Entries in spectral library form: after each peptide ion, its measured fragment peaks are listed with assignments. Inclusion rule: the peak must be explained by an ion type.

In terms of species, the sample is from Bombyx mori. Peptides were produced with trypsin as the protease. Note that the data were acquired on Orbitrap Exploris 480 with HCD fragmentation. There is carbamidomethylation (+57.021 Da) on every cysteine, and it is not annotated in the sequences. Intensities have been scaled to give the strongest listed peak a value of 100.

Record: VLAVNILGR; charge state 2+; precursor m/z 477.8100
pk 175.119 20 (y1); pk 185.165 67 (a2); pk 213.160 39 (b2); pk 284.198 16 (b3); pk 345.226 8 (y3); pk 572.354 38 (y5);
pk 671.424 32 (y6); pk 742.458 100 (y7); pk 855.542 16 (y8)
Match confidence: 99%

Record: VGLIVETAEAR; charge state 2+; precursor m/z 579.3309
pk 129.103 30 (a2); pk 157.097 8 (b2); pk 175.119 19 (y1); pk 185.165 9 (int. IV-CO); pk 199.181 12 (int. LI-CO); pk 213.161 6 (int. IV);
pk 227.177 6 (int. LI); pk 246.156 13 (y2); pk 270.182 42 (b3); pk 284.199 8 (int. GLI); pk 355.272 11 (a4); pk 383.267 8 (b4);
pk 446.235 6 (y4); pk 547.285 23 (y5); pk 658.316 6 (y6-H2O); pk 676.328 53 (y6); pk 775.396 100 (y7); pk 888.480 37 (y8);
pk 1058.588 15 (y10)
Match confidence: 99%

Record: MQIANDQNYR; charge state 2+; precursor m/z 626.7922
pk 136.076 11 (immonium Y); pk 175.120 18 (y1); pk 214.156 7 (int. QI-CO); pk 232.110 5 (a2); pk 242.150 3 (int. QI); pk 243.080 24 (b2-NH3);
pk 260.107 100 (b2); pk 338.186 6 (y2); pk 373.191 11 (b3); pk 435.199 5 (y3-NH3); pk 452.225 6 (y3); pk 552.266 8 (y9-H2O²⁺);
pk 563.259 5 (y4-NH3); pk 580.285 31 (y4); pk 695.311 13 (y5); pk 792.336 4 (y6-NH3); pk 809.356 37 (y6); pk 863.368 8 (y7-NH3);
pk 880.393 92 (y7); pk 976.452 6 (y8-NH3); pk 993.477 94 (y8); pk 1104.512 12 (y9-NH3); pk 1121.531 7 (y9)
Match confidence: 99%

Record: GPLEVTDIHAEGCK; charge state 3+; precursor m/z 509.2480
pk 155.082 100 (b2); pk 240.171 9 (a3); pk 268.167 12 (b3); pk 351.157 28 (y6²⁺); pk 364.165 17 (y3); pk 407.697 15 (y7²⁺);
pk 475.195 14 (y4-H2O); pk 476.180 12 (y4-NH3); pk 493.206 73 (y4); pk 515.735 23 (y9²⁺); pk 564.246 49 (y5); pk 565.271 47 (y10²⁺);
pk 620.787 13 (y11-H2O²⁺); pk 701.305 42 (y6); pk 807.422 12 (b8-H2O); pk 814.387 13 (y7); pk 929.421 18 (y8); pk 1030.465 37 (y9);
pk 1129.527 9 (y10)
Match confidence: 99%

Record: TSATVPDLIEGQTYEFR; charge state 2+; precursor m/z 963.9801
pk 155.082 1 (int. AT-H2O); pk 161.093 2 (a2); pk 171.077 6 (b2-H2O); pk 173.093 3 (int. AT); pk 173.129 4 (int. TV-CO); pk 175.120 7 (y1);
pk 183.114 2 (int. TV-H2O); pk 185.092 2 (int. PD-CO); pk 189.087 8 (b2); pk 201.124 5 (int. TV); pk 213.088 7 (int. PD); pk 242.114 17 (b3-H2O);
pk 260.125 7 (b3); pk 322.189 8 (y2); pk 326.172 11 (int. PDL); pk 333.178 2 (a4); pk 343.162 45 (b4-H2O); pk 361.172 13 (b4);
pk 432.246 4 (a5); pk 439.260 2 (int. PDLI); pk 442.231 15 (b5-H2O); pk 451.235 2 (y3); pk 460.241 4 (b5); pk 568.301 2 (int. PDLIE);
pk 614.299 2 (y4); pk 715.346 3 (y5); pk 734.362 4 (y12²⁺); pk 843.404 2 (y6); pk 900.424 16 (y7); pk 1029.467 18 (y8);
pk 1142.551 10 (y9); pk 1255.634 11 (y10); pk 1370.663 4 (y11); pk 1449.696 2 (y12-H2O); pk 1450.688 3 (y12-NH3); pk 1467.717 100 (y12);
pk 1566.786 4 (y13); pk 1667.837 2 (y14)
Match confidence: 99%